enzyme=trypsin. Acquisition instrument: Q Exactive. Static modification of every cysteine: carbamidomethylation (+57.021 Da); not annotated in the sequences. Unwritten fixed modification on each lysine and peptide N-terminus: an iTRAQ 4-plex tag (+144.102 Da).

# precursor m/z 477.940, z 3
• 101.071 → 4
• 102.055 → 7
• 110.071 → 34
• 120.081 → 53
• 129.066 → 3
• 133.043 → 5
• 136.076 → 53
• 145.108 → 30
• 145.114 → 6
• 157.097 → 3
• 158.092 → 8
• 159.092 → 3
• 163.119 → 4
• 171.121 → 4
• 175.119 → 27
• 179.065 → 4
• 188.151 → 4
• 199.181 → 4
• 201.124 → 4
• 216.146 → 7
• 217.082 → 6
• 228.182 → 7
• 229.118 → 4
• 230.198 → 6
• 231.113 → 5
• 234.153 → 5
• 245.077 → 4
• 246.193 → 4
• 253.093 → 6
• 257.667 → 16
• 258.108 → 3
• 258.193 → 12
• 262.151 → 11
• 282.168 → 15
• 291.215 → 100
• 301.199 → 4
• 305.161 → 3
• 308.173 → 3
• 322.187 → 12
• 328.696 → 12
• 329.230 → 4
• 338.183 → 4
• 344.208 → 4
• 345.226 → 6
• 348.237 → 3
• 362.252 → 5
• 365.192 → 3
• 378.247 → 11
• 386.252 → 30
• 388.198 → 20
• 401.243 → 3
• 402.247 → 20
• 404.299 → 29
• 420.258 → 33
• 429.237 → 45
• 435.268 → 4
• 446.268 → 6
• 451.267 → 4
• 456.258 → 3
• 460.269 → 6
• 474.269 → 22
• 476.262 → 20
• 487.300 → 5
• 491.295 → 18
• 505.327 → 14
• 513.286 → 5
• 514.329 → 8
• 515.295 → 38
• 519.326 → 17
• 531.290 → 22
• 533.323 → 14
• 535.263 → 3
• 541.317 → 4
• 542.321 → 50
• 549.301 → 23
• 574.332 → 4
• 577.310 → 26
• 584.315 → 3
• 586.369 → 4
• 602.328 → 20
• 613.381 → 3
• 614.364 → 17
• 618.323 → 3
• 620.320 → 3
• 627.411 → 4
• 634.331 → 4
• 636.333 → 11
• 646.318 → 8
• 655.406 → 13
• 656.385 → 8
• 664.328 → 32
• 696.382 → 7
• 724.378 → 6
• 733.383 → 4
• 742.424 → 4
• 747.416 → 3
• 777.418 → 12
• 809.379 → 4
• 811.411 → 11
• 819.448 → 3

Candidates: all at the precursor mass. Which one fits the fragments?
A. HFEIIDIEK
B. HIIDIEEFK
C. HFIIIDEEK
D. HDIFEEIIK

Which one? C, HFIIIDEEK.

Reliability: very strong
Peak identities: 291.22 y1, 420.26 y2, 549.30 y3, 664.33 y4, 777.42 y5, 282.17 b1, 429.24 b2, 542.32 b3, 655.41 b4, 402.25 y2-18, 531.29 y3-18, 646.32 y4-18, 401.24 a2, 514.33 a3, 627.41 a4, 102.06 imm E, 110.07 imm H, 120.08 imm F, 145.11 intact tag